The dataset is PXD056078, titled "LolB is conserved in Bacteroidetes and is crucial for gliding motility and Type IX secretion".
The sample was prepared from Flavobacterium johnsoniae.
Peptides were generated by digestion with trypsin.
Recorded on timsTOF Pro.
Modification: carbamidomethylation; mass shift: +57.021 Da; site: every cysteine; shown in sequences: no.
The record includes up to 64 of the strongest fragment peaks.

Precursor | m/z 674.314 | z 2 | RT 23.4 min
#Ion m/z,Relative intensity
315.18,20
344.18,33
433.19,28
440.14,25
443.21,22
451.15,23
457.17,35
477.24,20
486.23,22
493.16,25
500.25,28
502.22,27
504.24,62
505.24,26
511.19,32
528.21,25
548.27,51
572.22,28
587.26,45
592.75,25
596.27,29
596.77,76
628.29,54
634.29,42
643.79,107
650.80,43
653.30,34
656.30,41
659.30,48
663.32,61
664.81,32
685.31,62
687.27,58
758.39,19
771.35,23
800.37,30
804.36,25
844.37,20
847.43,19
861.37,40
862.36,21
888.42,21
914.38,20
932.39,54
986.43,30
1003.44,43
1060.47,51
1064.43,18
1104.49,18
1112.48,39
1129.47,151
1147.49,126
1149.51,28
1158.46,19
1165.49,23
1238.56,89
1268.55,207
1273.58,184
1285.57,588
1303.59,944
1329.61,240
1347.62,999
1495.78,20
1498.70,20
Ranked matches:
- GVSGAAGYIADNTK + an aluminium ion in place of three protons (+23.958 Da) (site open) 40%
Matched peaks:
  1347.62 parent+
  1273.58 y13-NH3+
  685.31 y6+
  663.32 b8+
  587.26 y12-H2O++
  986.43 b11+
  596.27 y12++
  500.25 b7+
  572.22 y5+
  847.43 b10+
  758.39 b9-H2O+
  1104.49 y11+